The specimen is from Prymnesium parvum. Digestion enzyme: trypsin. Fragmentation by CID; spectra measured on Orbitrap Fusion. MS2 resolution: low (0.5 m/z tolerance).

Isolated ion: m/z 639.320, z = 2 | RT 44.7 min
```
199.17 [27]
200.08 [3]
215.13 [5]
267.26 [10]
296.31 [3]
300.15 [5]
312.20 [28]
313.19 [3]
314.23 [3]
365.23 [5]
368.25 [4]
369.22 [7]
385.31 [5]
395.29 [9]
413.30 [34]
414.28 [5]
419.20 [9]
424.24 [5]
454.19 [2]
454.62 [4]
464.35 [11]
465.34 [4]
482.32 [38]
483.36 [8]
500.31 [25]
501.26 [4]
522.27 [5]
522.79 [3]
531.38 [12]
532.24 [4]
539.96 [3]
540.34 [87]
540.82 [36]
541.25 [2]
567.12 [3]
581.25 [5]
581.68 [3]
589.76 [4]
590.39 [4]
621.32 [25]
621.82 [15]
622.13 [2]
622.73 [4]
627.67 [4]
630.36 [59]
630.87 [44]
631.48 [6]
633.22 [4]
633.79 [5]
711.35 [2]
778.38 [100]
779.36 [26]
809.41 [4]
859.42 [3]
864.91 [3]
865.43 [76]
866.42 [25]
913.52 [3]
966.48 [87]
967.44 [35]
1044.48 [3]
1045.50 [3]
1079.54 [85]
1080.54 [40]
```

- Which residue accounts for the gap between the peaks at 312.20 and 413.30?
  The interval measures 101.10 and matches threonine (T), residue mass 101.05.

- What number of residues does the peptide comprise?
  The peptide has 12 residues.

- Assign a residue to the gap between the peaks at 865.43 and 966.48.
  Gap: 101.05 | Match: threonine (T) | Residue mass: 101.05

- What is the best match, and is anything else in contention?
  VVLTSPNSDMSK
Est. probability: 0.99

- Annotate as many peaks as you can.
  199.17  b(2)
312.20  b(3)
365.23  y(3)
385.31  a(4)
395.29  b(4)-H2O
413.30  b(4)
414.28  b(4) isotope
482.32  b(5)-H2O
483.36  b(5)-H2O isotope
500.31  b(5)
501.26  b(5) isotope
531.38  y(10)-H2O++
540.34  y(10)++
630.36  parent-H2O++
711.35  b(7)
778.38  y(7)
779.36  y(7) isotope
865.43  y(8)
866.42  y(8) isotope
913.52  b(9)
966.48  y(9)
967.44  y(9) isotope
1044.48  b(10)
1045.50  b(10) isotope
1079.54  y(10)
1080.54  y(10) isotope